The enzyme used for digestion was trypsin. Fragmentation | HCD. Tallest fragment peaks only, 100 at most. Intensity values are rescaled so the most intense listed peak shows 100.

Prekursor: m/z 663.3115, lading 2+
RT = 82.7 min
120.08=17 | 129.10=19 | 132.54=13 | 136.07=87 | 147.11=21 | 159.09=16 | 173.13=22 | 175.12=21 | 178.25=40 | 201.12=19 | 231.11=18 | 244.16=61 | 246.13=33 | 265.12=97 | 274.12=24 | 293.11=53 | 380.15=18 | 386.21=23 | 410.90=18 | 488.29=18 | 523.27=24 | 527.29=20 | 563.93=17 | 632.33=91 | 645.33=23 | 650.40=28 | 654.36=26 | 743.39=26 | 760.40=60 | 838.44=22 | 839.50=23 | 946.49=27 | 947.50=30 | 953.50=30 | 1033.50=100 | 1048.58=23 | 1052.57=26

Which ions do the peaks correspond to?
{"147.11": "y_1", "244.16": "y_2", "488.29": "y_4", "632.33": "y_6", "760.40": "y_7", "946.49": "y_8", "1033.50": "y_9", "293.11": "b_2", "380.15": "b_3", "129.10": "y_1-18", "265.12": "a_2", "120.08": "imm F", "136.07": "imm Y", "159.09": "imm W", "947.50": "y_8 M+1"}

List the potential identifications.
1) YESWQGSPFPK (confidence 0.99)

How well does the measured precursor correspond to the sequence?
The calculated m/z is 663.3117, so the error is -0.3 ppm.

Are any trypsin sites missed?
None.

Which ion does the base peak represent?
The ion y_9 accounts for m/z 1033.50: the last 9 residues (SWQGSPFPK), charge 1+.